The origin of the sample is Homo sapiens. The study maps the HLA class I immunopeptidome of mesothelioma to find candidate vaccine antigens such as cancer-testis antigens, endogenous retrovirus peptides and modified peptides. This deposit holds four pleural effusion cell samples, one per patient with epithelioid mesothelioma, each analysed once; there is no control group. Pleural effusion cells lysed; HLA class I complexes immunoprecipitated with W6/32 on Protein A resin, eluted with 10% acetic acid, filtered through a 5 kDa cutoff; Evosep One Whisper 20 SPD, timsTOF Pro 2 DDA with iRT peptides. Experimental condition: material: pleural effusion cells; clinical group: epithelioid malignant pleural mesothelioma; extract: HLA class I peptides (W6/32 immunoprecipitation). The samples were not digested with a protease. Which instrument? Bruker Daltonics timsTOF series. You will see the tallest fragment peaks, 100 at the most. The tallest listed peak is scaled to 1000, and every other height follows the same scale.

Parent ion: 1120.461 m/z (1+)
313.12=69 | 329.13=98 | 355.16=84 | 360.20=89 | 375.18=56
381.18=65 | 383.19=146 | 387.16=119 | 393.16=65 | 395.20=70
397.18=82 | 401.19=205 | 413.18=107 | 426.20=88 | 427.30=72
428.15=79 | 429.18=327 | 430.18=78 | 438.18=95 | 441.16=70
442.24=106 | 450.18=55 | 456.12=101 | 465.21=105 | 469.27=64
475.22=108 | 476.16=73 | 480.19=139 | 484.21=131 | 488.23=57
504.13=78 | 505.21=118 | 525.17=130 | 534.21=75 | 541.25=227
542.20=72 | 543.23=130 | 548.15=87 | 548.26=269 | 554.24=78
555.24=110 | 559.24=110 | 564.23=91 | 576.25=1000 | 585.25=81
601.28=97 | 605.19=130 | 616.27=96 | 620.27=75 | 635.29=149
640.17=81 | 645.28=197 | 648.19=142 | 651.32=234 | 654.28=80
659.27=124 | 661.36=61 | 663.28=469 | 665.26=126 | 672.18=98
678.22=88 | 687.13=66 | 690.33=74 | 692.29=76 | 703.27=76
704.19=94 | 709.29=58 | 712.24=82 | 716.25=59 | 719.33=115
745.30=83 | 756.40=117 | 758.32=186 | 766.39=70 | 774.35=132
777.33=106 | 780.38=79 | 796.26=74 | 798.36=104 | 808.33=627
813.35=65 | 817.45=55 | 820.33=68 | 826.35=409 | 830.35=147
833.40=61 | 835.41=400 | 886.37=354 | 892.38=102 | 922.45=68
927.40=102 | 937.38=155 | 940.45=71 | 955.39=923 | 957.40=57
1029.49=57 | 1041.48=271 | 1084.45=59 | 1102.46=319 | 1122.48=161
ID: AYGHFSYEF (99%)
PTMs: none; Molecular formula: C55H65N11O15; Intensity explained: 40%; Bonds covered: 6 of 8; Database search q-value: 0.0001; Protein: Alpha-protein kinase 1 (ALPK1, Q96QP1); Residues: 1160-1168; Residues the ladder does not order: A1-Y2, G3-H4
What each peak is:
576.25 → b5
955.39 → b8
808.33 → b7-18
663.28 → b6
826.35 → b7
886.37 → y7
429.18 → b4
1102.46 → precursor-18
548.26 → a5
401.19 → a4
937.38 → b8-18
635.29 → a6
505.21 → internal YGHF
798.36 → a7
927.40 → a8
692.29 → y5